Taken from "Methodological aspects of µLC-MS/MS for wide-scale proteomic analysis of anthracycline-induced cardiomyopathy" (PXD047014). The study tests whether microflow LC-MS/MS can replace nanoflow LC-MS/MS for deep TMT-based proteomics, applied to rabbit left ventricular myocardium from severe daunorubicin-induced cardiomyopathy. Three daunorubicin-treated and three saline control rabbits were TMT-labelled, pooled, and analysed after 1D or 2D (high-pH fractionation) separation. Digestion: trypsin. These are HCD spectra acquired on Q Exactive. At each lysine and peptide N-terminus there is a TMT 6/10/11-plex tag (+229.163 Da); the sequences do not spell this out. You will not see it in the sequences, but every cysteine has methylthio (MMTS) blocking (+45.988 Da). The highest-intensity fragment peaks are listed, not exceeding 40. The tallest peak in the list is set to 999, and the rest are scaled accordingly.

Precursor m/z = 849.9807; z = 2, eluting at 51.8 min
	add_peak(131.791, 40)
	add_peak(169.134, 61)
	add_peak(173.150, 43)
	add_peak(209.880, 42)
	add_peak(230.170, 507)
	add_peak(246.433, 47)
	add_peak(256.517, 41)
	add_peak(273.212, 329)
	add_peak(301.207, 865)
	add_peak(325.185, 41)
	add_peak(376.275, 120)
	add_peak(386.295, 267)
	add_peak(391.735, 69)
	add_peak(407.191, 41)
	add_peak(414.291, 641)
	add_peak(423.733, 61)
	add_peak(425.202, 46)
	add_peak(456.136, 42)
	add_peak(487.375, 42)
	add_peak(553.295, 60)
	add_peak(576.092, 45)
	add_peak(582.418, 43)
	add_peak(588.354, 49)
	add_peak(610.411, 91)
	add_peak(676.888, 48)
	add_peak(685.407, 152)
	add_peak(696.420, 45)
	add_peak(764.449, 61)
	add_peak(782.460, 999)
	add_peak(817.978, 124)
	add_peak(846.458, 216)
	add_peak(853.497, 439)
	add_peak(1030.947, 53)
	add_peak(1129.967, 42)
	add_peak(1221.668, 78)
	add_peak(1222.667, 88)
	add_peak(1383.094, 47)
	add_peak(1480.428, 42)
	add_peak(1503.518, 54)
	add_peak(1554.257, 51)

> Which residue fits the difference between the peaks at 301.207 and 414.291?
The two peaks differ by 113.084; this matches leucine or isoleucine (L/I), residue mass 113.084.

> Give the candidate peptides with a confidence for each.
{"ALPVQDPPM[+15.9949]EK": "98%"}

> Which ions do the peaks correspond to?
230.17 = cleaved tag, 273.21 = a1, 301.21 = b1, 325.19 = internal PVQ, 376.28 = y1, 386.30 = a2, 391.74 = y5-CH4SO^2, 414.29 = b2, 423.73 = y5^2, 582.42 = a4, 588.35 = y3-CH4SO, 610.41 = b4, 685.41 = y4-CH4SO, 782.46 = y5-CH4SO, 817.98 = parent-CH4SO^2, 846.46 = y5, 853.50 = b6, 1221.67 = y9-CH4SO, 1222.67 = y9-CH4SO+i

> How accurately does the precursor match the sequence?
Calculated m/z: 849.9787; error: +2.4 ppm.

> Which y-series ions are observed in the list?
y1 and y5.

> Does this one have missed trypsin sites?
No.

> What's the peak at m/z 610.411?
The peak at m/z 610.411 is the ion b4, which here means the first 4 residues (ALPV), charge 1+.